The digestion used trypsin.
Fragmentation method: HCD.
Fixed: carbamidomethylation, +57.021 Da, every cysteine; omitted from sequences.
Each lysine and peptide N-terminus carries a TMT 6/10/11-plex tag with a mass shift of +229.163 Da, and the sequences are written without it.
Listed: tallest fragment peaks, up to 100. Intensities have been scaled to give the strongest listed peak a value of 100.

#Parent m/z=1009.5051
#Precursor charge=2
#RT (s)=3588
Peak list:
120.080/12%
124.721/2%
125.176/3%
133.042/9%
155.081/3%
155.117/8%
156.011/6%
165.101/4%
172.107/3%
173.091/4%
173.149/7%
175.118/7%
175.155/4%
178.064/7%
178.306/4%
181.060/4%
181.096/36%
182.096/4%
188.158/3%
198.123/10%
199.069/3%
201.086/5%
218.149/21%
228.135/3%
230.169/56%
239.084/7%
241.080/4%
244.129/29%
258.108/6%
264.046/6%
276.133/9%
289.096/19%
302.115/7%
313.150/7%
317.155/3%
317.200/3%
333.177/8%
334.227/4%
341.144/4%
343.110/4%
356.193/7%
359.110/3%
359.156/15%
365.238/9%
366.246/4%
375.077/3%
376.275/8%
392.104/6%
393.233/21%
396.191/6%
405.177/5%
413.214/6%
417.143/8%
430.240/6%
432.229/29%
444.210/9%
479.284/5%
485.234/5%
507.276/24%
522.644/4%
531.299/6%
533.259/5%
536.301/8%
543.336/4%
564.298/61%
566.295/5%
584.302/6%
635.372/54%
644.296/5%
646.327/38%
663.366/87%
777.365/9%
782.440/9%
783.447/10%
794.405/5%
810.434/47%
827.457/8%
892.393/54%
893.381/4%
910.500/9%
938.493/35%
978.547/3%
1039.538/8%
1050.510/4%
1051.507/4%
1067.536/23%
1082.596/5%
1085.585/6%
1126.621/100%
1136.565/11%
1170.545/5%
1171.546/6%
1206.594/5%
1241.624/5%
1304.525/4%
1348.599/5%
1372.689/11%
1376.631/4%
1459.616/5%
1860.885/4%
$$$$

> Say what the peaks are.
- 175.118: y1
- 230.169: whole tag
- 244.129: int. ATA
- 313.150: int. PGSA
- 317.200: b1
- 356.193: y3-17
- 413.214: y4-17
- 430.240: y4
- 432.229: b2
- 485.234: int. PGSATA
- 531.299: b3
- 646.327: b4
- 777.365: b5
- 892.393: b6
- 1126.621: y12
- 1372.689: y14
- 1376.631: b12

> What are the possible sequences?
* SDVDMDPGSATAVLGPTR: 0.99

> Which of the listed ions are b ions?
b1, b2, b3, b4, b5, b6 and b12.

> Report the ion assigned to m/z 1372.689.
What appears at m/z 1372.689 is y14, namely the last 14 residues (MDPGSATAVLGPTR), charge 1+.

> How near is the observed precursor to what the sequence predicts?
That is an error of -1.6 ppm, since the calculated m/z is 1009.5067.